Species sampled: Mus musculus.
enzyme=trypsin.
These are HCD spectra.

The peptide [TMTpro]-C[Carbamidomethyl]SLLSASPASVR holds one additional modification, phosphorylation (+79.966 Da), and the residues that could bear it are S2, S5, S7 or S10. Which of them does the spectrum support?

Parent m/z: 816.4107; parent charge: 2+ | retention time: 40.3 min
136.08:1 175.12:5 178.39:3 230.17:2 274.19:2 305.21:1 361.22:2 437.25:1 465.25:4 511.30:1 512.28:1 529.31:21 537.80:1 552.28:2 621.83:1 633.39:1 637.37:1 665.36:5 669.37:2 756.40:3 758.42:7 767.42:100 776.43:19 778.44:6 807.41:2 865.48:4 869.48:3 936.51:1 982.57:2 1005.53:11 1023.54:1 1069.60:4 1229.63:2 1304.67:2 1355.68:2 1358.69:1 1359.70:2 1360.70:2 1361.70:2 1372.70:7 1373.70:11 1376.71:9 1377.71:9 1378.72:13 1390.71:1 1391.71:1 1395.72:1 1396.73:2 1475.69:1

Site = S7; peptide = [TMTpro]-C[Carbamidomethyl]SLLSAS[Phospho]PASVR. Checked against b5+ at 865.48 and b6+ at 936.51: S7 fits, no fit for S5. The site that agrees with y3+ at 361.22 and y5+ at 529.31 is S7 and not S10. Supporting ion data: b3+ at 665.36, b4+ at 778.44 and b5+ at 865.48. Fit: S7, not S2.

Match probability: 99%
Peak identities: 175.12 y1+; 274.19 y2+; 361.22 y3+; 529.31 y5+; 465.25 b1+; 552.28 b2+; 665.36 b3+; 778.44 b4+; 865.48 b5+; 936.51 b6+; 511.30 y5-H2O+; 512.28 y5-NH3+; 669.37 y7-H3PO4+; 756.40 y8-H3PO4+; 869.48 y9-H3PO4+; 982.57 y10-H3PO4+; 1069.60 y11-H3PO4+; 1005.53 b7-H3PO4+; 437.25 a1+; 637.37 a3+; 767.42 precursor-H3PO4++; 807.41 precursor-H2O++; 305.21 tag ion